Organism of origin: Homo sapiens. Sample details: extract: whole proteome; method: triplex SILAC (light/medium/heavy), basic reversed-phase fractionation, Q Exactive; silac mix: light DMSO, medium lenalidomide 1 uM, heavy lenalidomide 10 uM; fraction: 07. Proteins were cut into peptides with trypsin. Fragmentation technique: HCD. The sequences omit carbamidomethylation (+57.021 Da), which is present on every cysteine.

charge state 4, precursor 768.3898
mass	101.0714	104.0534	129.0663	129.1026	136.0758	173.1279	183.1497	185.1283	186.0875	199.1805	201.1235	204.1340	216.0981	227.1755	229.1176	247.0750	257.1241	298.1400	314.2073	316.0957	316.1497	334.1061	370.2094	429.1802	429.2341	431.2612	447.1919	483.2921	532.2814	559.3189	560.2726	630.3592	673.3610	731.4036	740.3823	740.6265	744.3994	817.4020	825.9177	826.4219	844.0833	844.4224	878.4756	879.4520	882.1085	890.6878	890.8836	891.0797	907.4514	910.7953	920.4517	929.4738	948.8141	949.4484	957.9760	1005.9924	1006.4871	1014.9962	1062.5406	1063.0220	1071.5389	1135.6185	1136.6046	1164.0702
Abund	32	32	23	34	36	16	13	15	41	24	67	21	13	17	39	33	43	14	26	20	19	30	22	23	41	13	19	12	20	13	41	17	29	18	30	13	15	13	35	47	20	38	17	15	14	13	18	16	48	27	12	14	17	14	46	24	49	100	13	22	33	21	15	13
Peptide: MDSLLIAGQINTYCQNIKEFTAQNLGK (confidence 0.99)
Theoretical neutral mass: 3069.5263 Da
Error: +1.2 ppm
Matched intensity: 80%
Bond coverage: 18 of 26
Protein: Eukaryotic translation initiation factor 3 subunit H (EIF3H, O15372)
Protein positions: 314-340
Species: Homo sapiens
Order taken from the database: M1-D2, G8-Q9, C14-I17, K18-E19, N24-L25, G26-K27
Identified fragments: Q immonium = 101.0714, M immonium = 104.0534, int. AG = 129.0663, y1-18 = 129.1026, Y immonium = 136.0758, int. SL-28 = 173.1279, int. IA = 185.1283, int. GQ = 186.0875, int. LL-28 = 199.1805, int. SL = 201.1235, y2 = 204.1340, int. NT = 216.0981, int. LL = 227.1755, b2 = 247.0750, int. AGQ = 257.1241, int. DSL-18 = 298.1400, int. SLL = 314.2073, b3-18 = 316.0957, int. DSL = 316.1497, b3 = 334.1061, int. IAGQ = 370.2094, b4-18 = 429.1802, int. DSLL = 429.2341, y4 = 431.2612, b4 = 447.1919, a5 = 532.2814, y5 = 559.3189, b5 = 560.2726, y6 = 630.3592, b6 = 673.3610, y7 = 731.4036, b7 = 744.3994, y14-17^2 = 817.4020, y14^2 = 825.9177, y14^2+i = 826.4219, y8 = 878.4756, y15^2 = 907.4514, b9 = 929.4738, y16^2 = 957.9760, y17-18^2 = 1005.9924, y17-17^2 = 1006.4871, y17^2 = 1014.9962, y18-18^2 = 1062.5406, y18-17^2 = 1063.0220, y18^2 = 1071.5389, y10 = 1135.6185, y20^2 = 1164.0702